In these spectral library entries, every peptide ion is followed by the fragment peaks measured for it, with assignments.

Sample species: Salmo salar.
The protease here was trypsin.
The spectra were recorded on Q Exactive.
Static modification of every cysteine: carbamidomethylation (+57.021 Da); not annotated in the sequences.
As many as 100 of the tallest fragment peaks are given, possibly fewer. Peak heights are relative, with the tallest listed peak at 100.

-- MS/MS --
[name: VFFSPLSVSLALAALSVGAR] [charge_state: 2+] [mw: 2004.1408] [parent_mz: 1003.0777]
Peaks
183.1491 : 12 internal PL-CO; 184.0733 : 49
211.1434 : 17 internal PL; 219.1486 : 33 a2+
247.1434 : 43 b2+; 280.1639 : 21 internal SPL-H2O
298.1778 : 18 internal SPL; 303.1760 : 11 y3+
364.1648 : 4; 379.2329 : 13
394.2110 : 9 b3+; 397.2486 : 4
402.2470 : 4 y4+; 463.2307 : 4 b4-H2O+
466.2677 : 5; 489.2768 : 20 y5+
563.1178 : 3; 602.3588 : 12 y6+
673.4022 : 27 y7+; 712.3981 : 4
733.3417 : 5; 744.4383 : 35 y8+
753.9705 : 3; 857.5195 : 32 y9+
928.5573 : 55 y10+; 952.4553 : 3
1041.6418 : 23 y11+; 1128.6725 : 100 y12+
1227.7371 : 32 y13+; 1246.6112 : 3
1314.7692 : 47 y14+; 1427.8547 : 6 y15+
1524.9083 : 63 y16+; 1611.9497 : 13 y17+
1612.9447 : 14 y17+ M+1; 1758.9877 : 4 y18+
1770.2740 : 4
ID confidence: high